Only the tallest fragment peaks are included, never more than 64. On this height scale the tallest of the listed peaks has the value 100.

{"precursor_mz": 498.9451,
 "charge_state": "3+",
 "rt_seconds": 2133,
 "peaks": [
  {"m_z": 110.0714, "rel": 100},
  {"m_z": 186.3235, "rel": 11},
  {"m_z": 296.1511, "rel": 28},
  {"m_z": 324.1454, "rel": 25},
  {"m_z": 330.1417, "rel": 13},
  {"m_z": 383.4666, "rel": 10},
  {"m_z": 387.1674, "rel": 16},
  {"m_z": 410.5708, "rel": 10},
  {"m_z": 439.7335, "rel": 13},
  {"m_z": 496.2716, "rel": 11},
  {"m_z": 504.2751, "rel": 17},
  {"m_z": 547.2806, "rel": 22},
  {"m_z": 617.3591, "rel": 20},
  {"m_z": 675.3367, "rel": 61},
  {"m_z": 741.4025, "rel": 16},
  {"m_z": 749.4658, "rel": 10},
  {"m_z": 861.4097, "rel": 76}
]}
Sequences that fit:
* RWEGLVHISELR - 0.90
Mass error: +2.1 ppm | Share of listed intensity explained: 38% | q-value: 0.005 | Species: Homo sapiens
Marked peaks: 110.07 immonium H, 439.73 b7++, 496.27 b8++, 504.28 y4, 617.36 y5, 741.40 b6

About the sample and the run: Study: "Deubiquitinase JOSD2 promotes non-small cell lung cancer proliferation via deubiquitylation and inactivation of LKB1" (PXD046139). The sample was obtained from Homo sapiens. The sample: material: cell lysate affinity pull-down. Proteins were proteolysed with trypsin. The instrument in this experiment was Q Exactive Plus; ions were fragmented by HCD.